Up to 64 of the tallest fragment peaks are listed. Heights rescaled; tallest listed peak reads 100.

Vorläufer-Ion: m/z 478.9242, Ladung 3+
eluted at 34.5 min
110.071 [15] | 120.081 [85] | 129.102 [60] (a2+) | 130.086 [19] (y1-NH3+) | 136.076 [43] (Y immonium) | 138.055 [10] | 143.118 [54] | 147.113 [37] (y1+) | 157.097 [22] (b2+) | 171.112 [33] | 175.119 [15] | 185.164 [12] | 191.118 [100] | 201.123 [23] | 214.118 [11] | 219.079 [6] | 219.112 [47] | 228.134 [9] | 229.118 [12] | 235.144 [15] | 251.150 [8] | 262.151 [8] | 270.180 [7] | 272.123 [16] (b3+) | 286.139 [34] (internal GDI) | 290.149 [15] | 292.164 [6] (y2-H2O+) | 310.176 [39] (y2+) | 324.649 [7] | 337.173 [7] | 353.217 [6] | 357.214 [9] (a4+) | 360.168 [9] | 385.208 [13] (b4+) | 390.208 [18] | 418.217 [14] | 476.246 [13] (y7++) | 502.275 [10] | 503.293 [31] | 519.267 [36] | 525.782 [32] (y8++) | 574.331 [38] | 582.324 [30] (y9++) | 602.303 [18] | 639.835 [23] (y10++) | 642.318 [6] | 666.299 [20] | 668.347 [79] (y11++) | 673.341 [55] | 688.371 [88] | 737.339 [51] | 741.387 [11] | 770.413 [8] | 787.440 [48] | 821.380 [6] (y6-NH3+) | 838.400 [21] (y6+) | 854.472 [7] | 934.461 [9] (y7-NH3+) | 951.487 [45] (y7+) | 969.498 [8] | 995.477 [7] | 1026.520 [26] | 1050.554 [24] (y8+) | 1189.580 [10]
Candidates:
1. VGDIVINREEYK	confident, 99%
PTMs: none | Formula: C63H103N17O21 | Monoisotopic mass: 1433.7514 Da | Precursor error: -0.5 ppm | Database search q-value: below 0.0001
Apparently also in the isolation window: GIVNALQSR, 2+, precursor 479.28. Ions: b2+ 171.112, y1+ 175.119, y2+ 262.151, b3+ 270.180, y3+ 390.208, y4+ 503.293, y5+ 574.331, y6+ 688.371, y7+ 787.440

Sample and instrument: The biological source of the sample is Maribacter sp. MAR_2009_72. Proteolytic enzyme: trypsin. Peptides were fragmented with HCD and the spectra were recorded on Q Exactive HF.